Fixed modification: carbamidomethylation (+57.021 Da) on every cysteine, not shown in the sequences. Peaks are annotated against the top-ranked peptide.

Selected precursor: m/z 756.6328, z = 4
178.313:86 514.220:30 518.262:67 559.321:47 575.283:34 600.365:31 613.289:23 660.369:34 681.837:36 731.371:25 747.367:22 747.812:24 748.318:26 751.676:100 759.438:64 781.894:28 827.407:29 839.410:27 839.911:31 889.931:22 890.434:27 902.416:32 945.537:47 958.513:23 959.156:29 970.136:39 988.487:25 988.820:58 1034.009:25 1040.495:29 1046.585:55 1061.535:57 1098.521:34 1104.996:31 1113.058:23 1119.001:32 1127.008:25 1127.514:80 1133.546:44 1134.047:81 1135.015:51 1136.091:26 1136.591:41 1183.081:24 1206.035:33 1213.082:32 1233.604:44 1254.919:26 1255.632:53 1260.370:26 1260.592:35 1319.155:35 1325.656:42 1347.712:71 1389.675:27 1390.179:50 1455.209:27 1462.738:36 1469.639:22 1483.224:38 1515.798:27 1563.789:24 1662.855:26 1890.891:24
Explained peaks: 600.365 z5, 958.513 z9, 681.837 z12^2+ +FPC, 731.371 z13^2+ +V, 781.894 z14^2+ +T, 839.410 z15^2+ +D, 889.931 z16^2+ +T, 1040.495 z19^2+ +TAE, 1133.546 z21^2+ +SV, 1183.081 z22^2+ +V, 1233.604 z23^2+ +T, 559.321 c5, 660.369 c6 +T, 759.438 c7 +V, 945.537 c9 +SV, 1046.585 c10 +T, 1347.712 c13 +AET, 1462.738 c14 +D, 1563.789 c15 +T, 1662.855 c16 +V, 1034.009 c19^2+ +FPC, 1098.521 c20^2+ +E, 1134.047 c21^2+ +A, 1213.082 c23^2+ +TG, 1325.656 c25^2+ +KP, 959.156 c27^3+ +KP, 839.911 z15^2+ M+1, 890.434 z16^2+ M+1
Proposed peptides:
* TKSPQTVSVTAETDTVFPCEATGKPKPF (0.99)
Modifications: only the fixed ones
Matched intensity: 43%
Taxon: Homo sapiens
Precursor neutral mass: 3022.502 Da
Order not fixed by the main ion series: T1-Q5, S8-V9, A11-E12, F17-C19, T22-G23, K24-P25, K26-P27

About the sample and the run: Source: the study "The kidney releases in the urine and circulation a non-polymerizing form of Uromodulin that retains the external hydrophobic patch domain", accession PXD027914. Sample origin: Homo sapiens. The sample: method: Orbitrap Fusion Lumos, chymotrypsin digest, EThcD. The digestion used chymotrypsin. Note that fragmentation was by EThcD.